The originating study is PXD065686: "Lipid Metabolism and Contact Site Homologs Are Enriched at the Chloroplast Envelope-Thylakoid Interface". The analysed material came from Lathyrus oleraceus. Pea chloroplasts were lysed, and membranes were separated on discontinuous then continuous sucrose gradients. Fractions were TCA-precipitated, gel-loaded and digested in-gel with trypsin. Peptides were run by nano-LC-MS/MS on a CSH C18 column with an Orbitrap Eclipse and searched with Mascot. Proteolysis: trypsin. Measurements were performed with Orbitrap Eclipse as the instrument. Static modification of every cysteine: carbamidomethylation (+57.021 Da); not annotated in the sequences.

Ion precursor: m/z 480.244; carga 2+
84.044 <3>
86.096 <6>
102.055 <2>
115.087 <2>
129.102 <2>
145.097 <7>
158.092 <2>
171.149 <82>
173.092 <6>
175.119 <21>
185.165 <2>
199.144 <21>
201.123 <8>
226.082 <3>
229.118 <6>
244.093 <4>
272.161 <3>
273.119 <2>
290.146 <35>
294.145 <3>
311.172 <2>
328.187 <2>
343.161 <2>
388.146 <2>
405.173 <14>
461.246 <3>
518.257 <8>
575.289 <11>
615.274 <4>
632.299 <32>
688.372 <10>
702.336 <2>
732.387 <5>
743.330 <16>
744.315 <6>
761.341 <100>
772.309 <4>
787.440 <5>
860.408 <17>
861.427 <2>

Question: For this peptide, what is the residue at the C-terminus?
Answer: Residue: arginine (R).

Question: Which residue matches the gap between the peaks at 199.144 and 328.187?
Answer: gap=129.043; residue=glutamate (E); residue mass=129.043

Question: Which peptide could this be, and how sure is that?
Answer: VVENIDDR, probability 99%

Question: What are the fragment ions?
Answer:
immonium E-H2O 84.044
immonium L/I 86.096
immonium E 102.055
y1-NH3+ 158.092
a2+ 171.149
y1+ 175.119
b2+ 199.144
VE-CO internal 201.123
EN-H2O internal 226.082
VE internal 229.118
EN internal 244.093
y2-NH3+ 273.119
y2+ 290.146
b3+ 328.187
VEN internal 343.161
y3-NH3+ 388.146
y3+ 405.173
y4+ 518.257
y5-NH3+ 615.274
y5+ 632.299
y6-H2O+ 743.330
y6-NH3+ 744.315
y6+ 761.341
y7+ 860.408

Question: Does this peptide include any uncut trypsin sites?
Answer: No missed sites.

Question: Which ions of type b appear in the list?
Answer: b2 and b3.

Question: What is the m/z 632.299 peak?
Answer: m/z 632.299 represents y5+, namely the last 5 residues (NIDDR), charge 1+.

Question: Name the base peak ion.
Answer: The peak at m/z 761.341 belongs to y6+, i.e. the last 6 residues (ENIDDR), charge 1+.